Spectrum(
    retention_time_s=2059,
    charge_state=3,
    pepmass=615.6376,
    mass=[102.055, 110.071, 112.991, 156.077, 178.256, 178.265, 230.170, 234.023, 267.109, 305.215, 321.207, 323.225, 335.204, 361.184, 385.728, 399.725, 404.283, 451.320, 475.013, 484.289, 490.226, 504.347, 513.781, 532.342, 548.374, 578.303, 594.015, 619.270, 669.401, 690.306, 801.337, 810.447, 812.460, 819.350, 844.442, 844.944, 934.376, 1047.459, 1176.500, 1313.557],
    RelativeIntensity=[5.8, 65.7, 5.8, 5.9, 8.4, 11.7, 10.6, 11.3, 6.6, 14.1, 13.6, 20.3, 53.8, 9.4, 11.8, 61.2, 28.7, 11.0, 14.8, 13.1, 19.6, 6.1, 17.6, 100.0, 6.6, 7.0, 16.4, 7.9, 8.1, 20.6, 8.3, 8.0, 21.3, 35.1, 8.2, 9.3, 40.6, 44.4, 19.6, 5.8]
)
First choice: [+304.2071]-VQHELDEAEERAD
Conf.: firm
Also possible: none
Chemical formula: C70[13C]7H122N20[15N]2O30; Precursor mass error: +2.0 ppm; Termini: one end was not made by the enzyme
Peak annotations: Imm-E = 102.06, Imm-H = 110.07, internal-HE = 267.11, whole tag = 305.22, b3++ = 335.20, y3 = 361.18, b4++ = 399.73, b1 = 404.28, y4 = 490.23, a2 = 504.35, b6++ = 513.78, b2 = 532.34, b7++ = 578.30, y5 = 619.27, b3 = 669.40, y6 = 690.31, y7-H2O = 801.34, y7 = 819.35, y8 = 934.38, y9 = 1047.46, y10 = 1176.50, y11 = 1313.56

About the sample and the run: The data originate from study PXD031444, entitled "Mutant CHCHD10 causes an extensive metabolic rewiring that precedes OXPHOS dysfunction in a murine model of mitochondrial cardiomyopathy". The sample under study is from Mus musculus. Proteins were digested with trypsin. Tandem mass spectra were obtained on Orbitrap Fusion Lumos by means of HCD fragmentation.